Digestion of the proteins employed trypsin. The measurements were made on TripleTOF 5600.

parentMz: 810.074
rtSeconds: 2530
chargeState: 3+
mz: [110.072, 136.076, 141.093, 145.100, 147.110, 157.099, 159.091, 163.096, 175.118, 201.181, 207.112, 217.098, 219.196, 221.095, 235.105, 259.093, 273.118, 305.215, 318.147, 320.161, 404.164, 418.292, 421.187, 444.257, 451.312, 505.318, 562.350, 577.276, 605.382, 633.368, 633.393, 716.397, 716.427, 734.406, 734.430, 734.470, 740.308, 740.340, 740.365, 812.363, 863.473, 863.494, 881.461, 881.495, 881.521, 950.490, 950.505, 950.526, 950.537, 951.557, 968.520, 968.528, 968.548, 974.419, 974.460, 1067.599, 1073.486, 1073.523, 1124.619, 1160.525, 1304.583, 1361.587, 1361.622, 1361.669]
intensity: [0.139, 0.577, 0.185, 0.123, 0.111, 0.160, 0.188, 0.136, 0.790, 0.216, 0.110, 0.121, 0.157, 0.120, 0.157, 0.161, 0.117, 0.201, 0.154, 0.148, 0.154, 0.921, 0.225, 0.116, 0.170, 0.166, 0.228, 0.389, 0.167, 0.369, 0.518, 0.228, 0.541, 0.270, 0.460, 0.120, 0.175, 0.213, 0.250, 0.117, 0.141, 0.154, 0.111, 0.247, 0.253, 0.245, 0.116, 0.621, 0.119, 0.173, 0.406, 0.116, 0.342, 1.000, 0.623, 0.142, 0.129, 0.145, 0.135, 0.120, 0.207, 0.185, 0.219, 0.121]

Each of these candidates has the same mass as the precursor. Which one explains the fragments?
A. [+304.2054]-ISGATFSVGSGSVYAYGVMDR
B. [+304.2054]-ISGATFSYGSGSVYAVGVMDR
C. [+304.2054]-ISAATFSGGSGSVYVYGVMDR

Which one? A, [+304.2054]-ISGATFSVGSGSVYAYGVMDR. Compare the matched b and y ions: 16 for A, 9 for B and 5 for C.

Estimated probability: 99%
Fragment ions: Imm-Y (136.076), y1 (175.118), int. FS-CO (207.112), int. FS-H2O (217.098), int. FS (235.105), y2-NH3 (273.118), int. ATF (320.161), y3-NH3 (404.164), b1 (418.292), y3 (421.187), b2 (505.318), b3 (562.350), y5 (577.276), b4 (633.393), b5-H2O (716.427), b5 (734.430), y6 (740.340), b6-H2O (863.494), b6 (881.495), b7-H2O (950.526), b7 (968.528), y8 (974.419), b8 (1067.599), y9 (1073.523), b9 (1124.619), y10 (1160.525), y12 (1304.583), y13 (1361.622)